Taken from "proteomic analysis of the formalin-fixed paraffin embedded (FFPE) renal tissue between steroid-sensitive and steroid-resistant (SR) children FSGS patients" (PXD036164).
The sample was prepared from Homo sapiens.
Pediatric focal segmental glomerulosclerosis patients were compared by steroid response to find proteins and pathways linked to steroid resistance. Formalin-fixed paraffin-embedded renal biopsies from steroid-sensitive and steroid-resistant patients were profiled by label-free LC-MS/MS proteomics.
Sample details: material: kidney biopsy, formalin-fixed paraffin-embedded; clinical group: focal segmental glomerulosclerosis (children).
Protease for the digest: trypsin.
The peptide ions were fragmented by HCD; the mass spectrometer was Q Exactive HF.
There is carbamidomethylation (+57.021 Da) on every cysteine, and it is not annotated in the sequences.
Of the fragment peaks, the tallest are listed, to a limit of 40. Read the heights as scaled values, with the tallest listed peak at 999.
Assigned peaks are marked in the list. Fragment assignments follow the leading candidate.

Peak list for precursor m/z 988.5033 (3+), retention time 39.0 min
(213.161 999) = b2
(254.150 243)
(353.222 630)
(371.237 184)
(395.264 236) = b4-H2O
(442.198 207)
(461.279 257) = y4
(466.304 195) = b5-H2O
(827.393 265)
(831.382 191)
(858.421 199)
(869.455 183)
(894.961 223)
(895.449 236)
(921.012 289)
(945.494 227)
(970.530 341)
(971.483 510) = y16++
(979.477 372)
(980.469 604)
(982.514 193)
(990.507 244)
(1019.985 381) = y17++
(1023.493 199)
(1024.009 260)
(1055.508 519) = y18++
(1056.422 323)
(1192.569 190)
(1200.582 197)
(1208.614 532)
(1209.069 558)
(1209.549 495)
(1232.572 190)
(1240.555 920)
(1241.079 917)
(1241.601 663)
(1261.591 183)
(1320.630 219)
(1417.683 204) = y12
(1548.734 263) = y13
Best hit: VIISAPSADAPM(ox)FVMGVNHEK(me)YDNSLK
Conf.: 0.15
Also possible: VIISAPSADAPM(ox)FVMGVNHE(me)KYDNSLK, 0.05; VIISAPSADAPMFVM(ox)GVNHEK(me)YDNSLK, 0.05
Precursor neutral mass: 2962.488 Da